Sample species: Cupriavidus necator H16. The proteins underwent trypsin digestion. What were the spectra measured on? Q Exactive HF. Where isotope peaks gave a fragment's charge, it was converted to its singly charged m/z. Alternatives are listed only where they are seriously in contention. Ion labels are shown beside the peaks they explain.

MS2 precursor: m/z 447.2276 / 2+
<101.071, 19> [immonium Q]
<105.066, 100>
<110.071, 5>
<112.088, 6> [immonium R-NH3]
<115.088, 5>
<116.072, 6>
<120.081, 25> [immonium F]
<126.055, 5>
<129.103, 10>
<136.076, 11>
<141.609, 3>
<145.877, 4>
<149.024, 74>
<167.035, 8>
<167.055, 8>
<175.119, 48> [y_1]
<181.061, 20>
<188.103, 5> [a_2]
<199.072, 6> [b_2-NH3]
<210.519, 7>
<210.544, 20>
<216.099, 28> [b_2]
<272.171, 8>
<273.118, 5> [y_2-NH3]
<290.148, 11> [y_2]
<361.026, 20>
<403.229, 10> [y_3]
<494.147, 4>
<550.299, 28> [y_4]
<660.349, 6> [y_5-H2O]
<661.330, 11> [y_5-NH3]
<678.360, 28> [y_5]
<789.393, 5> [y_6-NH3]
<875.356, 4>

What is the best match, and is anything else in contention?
{"SQQFLDR": 0.99}